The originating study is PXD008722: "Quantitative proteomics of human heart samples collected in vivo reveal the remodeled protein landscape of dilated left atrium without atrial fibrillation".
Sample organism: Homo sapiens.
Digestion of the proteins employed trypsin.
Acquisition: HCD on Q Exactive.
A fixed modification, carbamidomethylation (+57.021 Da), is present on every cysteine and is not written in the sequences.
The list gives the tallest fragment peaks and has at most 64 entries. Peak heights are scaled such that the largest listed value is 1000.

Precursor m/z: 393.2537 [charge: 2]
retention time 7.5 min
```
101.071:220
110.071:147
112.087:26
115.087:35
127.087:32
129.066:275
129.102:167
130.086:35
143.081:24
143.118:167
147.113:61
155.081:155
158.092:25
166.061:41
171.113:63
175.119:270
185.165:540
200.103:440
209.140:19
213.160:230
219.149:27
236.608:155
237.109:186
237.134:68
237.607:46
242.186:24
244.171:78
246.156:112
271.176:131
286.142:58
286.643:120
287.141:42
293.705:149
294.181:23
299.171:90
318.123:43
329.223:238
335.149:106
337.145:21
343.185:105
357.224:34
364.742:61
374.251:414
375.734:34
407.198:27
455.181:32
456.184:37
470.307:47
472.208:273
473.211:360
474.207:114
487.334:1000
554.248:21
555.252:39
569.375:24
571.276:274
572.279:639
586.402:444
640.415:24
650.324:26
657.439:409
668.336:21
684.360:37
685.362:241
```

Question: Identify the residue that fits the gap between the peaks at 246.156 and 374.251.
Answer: With a residue mass of 128.095, lysine (K) matches the gap of 128.095.

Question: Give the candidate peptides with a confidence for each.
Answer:
#1 GAAVIKAR, probability 99%

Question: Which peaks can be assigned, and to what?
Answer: 101.071 is a(2) | 112.087 is imm(R-NH3) | 115.087 is int(AA-CO) | 129.066 is b(2) | 143.081 is int(AA) | 143.118 is int(AV-CO) | 158.092 is y(1)-NH3 | 171.113 is int(AV) | 175.119 is y(1) | 185.165 is int(VI-CO) | 200.103 is b(3) | 213.160 is int(VI) | 242.186 is int(IK) | 244.171 is y(4)^2 | 246.156 is y(2) | 271.176 is a(4) | 293.705 is y(5)^2 | 299.171 is b(4) | 329.223 is y(6)^2 | 357.224 is y(3)-NH3 | 364.742 is y(7)^2 | 374.251 is y(3) | 470.307 is y(4)-NH3 | 487.334 is y(4) | 569.375 is y(5)-NH3 | 586.402 is y(5) | 640.415 is y(6)-NH3 | 657.439 is y(6)